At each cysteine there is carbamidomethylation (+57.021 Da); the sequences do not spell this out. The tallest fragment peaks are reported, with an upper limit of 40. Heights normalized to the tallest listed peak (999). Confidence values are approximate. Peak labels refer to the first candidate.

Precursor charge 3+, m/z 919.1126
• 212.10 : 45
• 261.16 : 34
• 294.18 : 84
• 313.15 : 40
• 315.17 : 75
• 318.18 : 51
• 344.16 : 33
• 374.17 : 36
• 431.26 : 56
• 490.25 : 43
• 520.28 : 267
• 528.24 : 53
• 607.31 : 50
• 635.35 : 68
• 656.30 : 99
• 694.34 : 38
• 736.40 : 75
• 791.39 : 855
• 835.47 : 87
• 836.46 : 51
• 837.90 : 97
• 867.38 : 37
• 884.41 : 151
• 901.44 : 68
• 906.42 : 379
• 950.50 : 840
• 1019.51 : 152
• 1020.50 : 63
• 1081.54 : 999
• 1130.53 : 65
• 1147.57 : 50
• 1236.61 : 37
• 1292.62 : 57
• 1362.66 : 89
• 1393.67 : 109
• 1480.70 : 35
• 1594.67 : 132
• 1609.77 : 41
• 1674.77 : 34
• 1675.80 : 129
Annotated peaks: {"y(2) +FK": 294.18, "y(4) +PE": 520.28, "y(5) +S": 607.31, "y(6) +S": 694.34, "y(7) +P": 791.39, "y(8) +D": 906.42, "y(9) +I": 1019.51, "y(10) +Q": 1147.57, "y(12) +SQ": 1362.66, "y(16)(2+)": 837.90, "b(5)": 635.35, "b(5)(2+)": 318.18, "b(6) +T": 736.40, "b(7) +V": 835.47, "b(8) +D": 950.50, "b(9) +M": 1081.54, "b(12) +PGG": 1292.62, "b(13) +T": 1393.67, "b(14) +S": 1480.70, "y(10)-17": 1130.53, "int PGG": 212.10, "int PGGT": 313.15, "int SQQ": 344.16, "int PEF": 374.17, "int PGGTSQ": 528.24}
Suggested sequence: RITTYTVDMPGGTSQQIDPSSPEFK, 99%
Mods: none
Elemental formula: C119H187N31O42S
Mass error: -0.4 ppm
Matched intensity: 82%
Backbone bonds with an ion: 16 of 24
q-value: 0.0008
Protein match: AHNAK nucleoprotein (ahnak, F1QZ50)
Measured neutral mass: 2754.316 Da

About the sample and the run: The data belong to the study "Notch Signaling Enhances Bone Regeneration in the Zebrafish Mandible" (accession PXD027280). Organism: Danio rerio. Homogenized mandible tissue protein (200 µg) digested by FASP with LysC and trypsin, C18 desalted; nanoUPLC 180 min reversed-phase gradient on Q Exactive HF, positive ESI, Top15 data-dependent HCD. The sample: material: regenerating mandible tissue. Enzyme: trypsin. Which instrument? Q Exactive HF. Fragment peaks have been charge-reduced to 1+ wherever their charge could be determined.